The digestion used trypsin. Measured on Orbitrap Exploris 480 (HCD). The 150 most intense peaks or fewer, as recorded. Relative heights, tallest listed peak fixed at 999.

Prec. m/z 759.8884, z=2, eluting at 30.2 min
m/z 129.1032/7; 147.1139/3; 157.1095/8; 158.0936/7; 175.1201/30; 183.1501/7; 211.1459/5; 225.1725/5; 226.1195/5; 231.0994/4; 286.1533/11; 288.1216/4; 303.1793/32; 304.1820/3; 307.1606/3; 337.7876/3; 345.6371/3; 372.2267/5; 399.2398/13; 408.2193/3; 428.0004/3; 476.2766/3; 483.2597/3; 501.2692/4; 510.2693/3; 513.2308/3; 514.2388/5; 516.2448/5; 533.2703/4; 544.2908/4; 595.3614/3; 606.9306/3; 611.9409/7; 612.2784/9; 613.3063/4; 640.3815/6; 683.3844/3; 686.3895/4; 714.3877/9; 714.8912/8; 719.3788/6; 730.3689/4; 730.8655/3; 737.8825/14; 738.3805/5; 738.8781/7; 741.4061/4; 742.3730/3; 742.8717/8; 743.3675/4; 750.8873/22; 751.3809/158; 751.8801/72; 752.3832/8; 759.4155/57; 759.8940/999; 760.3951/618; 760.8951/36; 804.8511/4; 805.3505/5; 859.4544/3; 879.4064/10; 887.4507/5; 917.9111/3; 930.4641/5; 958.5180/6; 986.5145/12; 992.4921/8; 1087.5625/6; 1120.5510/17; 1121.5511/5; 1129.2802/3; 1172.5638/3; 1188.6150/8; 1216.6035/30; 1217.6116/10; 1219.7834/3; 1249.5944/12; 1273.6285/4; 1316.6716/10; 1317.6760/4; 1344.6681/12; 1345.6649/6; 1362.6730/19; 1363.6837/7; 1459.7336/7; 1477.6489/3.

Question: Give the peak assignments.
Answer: 175.1201 = y1 +R, 303.1793 = y3 +GA, 533.2703 = y5 +TE, 719.3788 = y7 +SV, 879.4064 = y8 +C[+57.0215], 992.4921 = y9 +L, 1120.5510 = y10 +Q, 1249.5944 = y11 +E, 1362.6730 = y12 +L, 399.2398 = b3 +RLE, 640.3815 = b5 +QL, 887.4507 = b7 +C[+57.0215]S, 986.5145 = b8 +V, 1087.5625 = b9 +T, 544.2908 = b9++, 1216.6035 = b10 +E, 1273.6285 = b11 +G, 1344.6681 = b12 +A, 157.1095 = y1-H2O, 158.0936 = y1-NH3, 286.1533 = y3-NH3, 516.2448 = y5-NH3, 510.2693 = b4-NH3, 859.4544 = a7, 958.5180 = a8, 1188.6150 = a10, 1316.6716 = a12, 750.8873 = parent-H2O++, 751.3809 = parent-NH3++, 759.8940 = parent++, 231.0994 = int(TE), 288.1216 = int(TEG), 304.1820 = y3 isotope, 751.8801 = parent-NH3++ isotope, 752.3832 = parent-NH3++ 2nd isotope, 760.3951 = parent++ isotope, 760.8951 = parent++ 2nd isotope, 1121.5511 = y10 isotope, 1217.6116 = b10 isotope, 1317.6760 = a12 isotope, 1345.6649 = b12 isotope, 1363.6837 = y12 isotope

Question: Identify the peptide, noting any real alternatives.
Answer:
- RLEQLC[+57.0215]SVTEGAR 99%

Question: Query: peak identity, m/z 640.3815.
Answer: Ion b5 is the peak at m/z 640.3815: the first 5 residues (RLEQL), charge 1+.